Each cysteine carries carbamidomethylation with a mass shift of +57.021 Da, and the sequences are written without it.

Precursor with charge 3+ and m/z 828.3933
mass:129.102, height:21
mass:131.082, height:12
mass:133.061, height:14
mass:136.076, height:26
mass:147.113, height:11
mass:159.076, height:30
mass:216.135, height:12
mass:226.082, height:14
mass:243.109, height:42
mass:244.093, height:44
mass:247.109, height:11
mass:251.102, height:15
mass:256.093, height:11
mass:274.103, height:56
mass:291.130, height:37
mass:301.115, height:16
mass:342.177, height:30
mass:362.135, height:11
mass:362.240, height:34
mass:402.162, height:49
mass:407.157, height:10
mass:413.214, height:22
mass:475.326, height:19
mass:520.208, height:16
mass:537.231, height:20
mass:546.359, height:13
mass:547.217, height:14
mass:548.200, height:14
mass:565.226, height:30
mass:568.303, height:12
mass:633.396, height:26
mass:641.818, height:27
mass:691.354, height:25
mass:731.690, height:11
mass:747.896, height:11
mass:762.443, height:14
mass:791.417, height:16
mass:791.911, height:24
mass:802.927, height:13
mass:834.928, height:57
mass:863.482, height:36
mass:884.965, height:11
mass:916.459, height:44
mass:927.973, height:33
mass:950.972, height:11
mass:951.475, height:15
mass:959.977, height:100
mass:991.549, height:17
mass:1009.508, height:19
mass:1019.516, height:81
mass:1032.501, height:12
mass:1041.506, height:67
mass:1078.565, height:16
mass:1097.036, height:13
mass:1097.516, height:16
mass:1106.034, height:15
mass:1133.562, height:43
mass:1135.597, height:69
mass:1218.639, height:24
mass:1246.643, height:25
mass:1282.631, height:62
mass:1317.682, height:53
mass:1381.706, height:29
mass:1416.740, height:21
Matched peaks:
ion	m/z
y1	147.113
y3	362.240
y4	475.326
y5	546.359
y6	633.396
y7	762.443
y8	863.482
y9	991.549
y10	1078.565
y11	1135.597
y11^2	568.303
y12	1282.631
y12^2	641.818
y13	1381.706
y13^2	691.354
y14^2	747.896
y15^2	791.417
y16^2	834.928
y17^2	916.459
y18^2	959.977
y19^2	1041.506
b2	159.076
b3	274.103
b4	402.162
b5	565.226
y1-18	129.102
y12-64	1218.639
y16-64^2	802.927
y18-64^2	927.973
y18-18^2	950.972
y19-64^2	1009.508
y19-18^2	1032.501
b3-18	256.093
b5-18	547.217
b5-17	548.200
a2	131.082
a5	537.231
internal-SK	216.135
internal-DQ	244.093
internal-VM(ox)	247.109
internal-YS	251.102
internal-GDQ	301.115
internal-DQY	407.157
imm(Y)	136.076
y18-18^2 M+1	951.475
What it could be:
1) TGDQYSYSSLVM(ox)GSQTESALSKK	very strong
Monoisotopic mass: 2482.1533 Da | Intensity explained: 71% | Protein's organism: Homo sapiens | Stretches of unproven order: T1-G2, S21-K22

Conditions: The biological material was derived from Homo sapiens. Proteolysis was carried out with trypsin. Fragmentation mode: HCD.